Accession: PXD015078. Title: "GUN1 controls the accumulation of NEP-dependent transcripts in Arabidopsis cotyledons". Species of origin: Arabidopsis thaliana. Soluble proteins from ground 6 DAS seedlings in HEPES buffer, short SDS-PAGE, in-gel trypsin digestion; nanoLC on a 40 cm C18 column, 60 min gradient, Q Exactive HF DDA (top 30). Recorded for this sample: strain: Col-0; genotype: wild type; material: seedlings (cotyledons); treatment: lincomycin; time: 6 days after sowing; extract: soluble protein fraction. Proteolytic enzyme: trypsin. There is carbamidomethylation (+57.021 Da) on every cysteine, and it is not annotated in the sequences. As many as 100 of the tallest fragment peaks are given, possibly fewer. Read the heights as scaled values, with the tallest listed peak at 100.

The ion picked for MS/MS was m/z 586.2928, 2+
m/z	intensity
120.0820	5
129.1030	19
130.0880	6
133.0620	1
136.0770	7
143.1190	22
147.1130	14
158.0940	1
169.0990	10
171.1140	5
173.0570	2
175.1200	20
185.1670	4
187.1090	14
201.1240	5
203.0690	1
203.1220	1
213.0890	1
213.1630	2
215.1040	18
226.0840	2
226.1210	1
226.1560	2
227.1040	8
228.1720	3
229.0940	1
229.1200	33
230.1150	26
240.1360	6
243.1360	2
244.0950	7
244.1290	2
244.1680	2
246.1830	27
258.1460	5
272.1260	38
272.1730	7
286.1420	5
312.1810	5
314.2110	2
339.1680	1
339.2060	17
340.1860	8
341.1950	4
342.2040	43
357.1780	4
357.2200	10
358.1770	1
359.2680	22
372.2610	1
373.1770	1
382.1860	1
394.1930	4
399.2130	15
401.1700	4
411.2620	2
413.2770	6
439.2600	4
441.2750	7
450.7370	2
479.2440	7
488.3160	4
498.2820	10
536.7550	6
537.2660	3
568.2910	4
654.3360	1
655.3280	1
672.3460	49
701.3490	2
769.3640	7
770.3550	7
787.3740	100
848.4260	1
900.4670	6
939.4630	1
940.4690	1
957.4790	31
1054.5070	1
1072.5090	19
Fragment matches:
y1+	175.12
y2+	312.18
y3+	399.21
y4+	498.28
y6+	672.35
y7+	787.37
y7++	394.19
y8+	900.47
y8++	450.74
y9+	957.48
y9++	479.24
y10+	1072.51
y10++	536.76
b2+	215.10
b3+	272.13
y1-NH3+	158.09
y3-NH3+	382.19
y5-NH3+	568.29
y6-H2O+	654.34
y7-H2O+	769.36
y7-NH3+	770.36
y9-H2O+	939.46
y10-H2O+	1054.51
a2+	187.11
a3+	244.13
internal GI-CO	143.12
internal GI	171.11
internal DG	173.06
internal ID-CO	201.12
internal DS	203.07
internal ID	229.12
internal DGI	286.14
internal GIDS	373.18
internal DGID	401.17
y9-H2O+ isotope	940.47
Best candidate: VDGIDSSVSHR (confidence 99%)
Mods: none
Formula: C47H78N16O19
Explained intensity: 59%
Observed mass: 1170.571 Da
Order not shown by the fragments: none